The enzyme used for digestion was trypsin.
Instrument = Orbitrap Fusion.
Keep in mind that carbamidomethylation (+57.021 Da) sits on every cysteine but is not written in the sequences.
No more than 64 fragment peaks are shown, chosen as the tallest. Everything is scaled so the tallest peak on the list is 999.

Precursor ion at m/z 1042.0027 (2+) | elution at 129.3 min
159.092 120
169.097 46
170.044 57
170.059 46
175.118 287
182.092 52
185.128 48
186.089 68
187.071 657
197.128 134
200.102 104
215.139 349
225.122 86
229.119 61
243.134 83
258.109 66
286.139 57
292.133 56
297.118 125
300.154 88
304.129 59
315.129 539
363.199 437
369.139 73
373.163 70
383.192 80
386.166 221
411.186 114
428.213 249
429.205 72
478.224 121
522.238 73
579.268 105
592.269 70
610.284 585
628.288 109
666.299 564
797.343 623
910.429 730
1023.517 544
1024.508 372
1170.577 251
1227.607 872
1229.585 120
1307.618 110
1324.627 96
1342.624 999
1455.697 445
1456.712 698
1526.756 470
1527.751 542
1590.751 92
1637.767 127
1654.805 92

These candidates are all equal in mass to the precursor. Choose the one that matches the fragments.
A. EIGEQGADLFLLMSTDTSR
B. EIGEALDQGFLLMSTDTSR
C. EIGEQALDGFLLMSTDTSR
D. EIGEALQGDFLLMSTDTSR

EIGEQALDGFLLMSTDTSR, listed as C. Matches (b and y ions) = 14 for A, 14 for B, 18 for C and 14 for D.

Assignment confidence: 99%
Matched peaks:
- 175.118: y1
- 185.128: int AL
- 187.071: int GE
- 200.102: int QA
- 215.139: a2
- 225.122: b2-H2O
- 229.119: int LD
- 243.134: b2
- 258.109: int EQ
- 286.139: int LDG
- 297.118: int GEQ-H2O
- 300.154: b3
- 315.129: int GEQ
- 363.199: y3
- 386.166: int GEQA
- 411.186: b4-H2O
- 428.213: int IGEQ
- 429.205: b4
- 478.224: y4
- 579.268: y5
- 610.284: b6-H2O
- 628.288: b6
- 666.299: y6
- 797.343: y7
- 910.429: y8
- 1023.517: y9
- 1170.577: y10
- 1227.607: y11
- 1324.627: y12-H2O
- 1342.624: y12
- 1455.697: y13
- 1456.712: y13 iso1
- 1526.756: y14
- 1527.751: y14 iso1
- 1637.767: y15-NH3
- 1654.805: y15